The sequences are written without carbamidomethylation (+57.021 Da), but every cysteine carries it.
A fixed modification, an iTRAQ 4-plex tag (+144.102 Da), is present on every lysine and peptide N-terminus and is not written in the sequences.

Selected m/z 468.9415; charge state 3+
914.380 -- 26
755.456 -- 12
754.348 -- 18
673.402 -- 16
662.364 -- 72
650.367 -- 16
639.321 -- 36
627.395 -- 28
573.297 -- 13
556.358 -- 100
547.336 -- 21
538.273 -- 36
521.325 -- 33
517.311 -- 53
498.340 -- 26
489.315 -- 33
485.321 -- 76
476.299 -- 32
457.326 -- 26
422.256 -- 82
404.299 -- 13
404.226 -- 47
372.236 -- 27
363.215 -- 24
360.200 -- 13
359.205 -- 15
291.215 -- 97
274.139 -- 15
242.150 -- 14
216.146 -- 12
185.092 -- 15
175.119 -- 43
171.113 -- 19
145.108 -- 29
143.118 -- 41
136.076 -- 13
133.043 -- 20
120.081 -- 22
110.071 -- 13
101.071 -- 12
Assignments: immonium Q at 101.071; tag ion at 145.108; int(GLA) at 242.150; y1 at 291.215; b3 at 372.236; y2 at 422.256; a4 at 457.326; b4 at 485.321; y3 at 521.325; b5 at 556.358; b6 at 627.395; y4 at 650.367; b7 at 755.456
Top candidate: IGGLAAQEVMK
Confidence in the match: 99%
Other contenders: none close
PTMs: only the fixed ones
Elemental formula: C56[13C]6H109N15[15N]2O17S
Precursor mass error: -1.7 ppm
Share of listed intensity explained: 44%
Backbone bonds with an ion: 8 of 10
Protein match: Ubiquitin-like modifier-activating enzyme 1 (Uba1, Q02053)
Position in protein: 401-411
Protein's organism: Mus musculus
Precursor neutral mass: 1403.803 Da
Order not shown by the fragments: I1-G3

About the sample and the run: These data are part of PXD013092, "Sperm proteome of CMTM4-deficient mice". The biological material was derived from Mus musculus. The sample: material: sperm; itraq mix: Cmtm4 knockout and wild type. Proteins were subjected to digestion with trypsin. Instrument used: Q Exactive.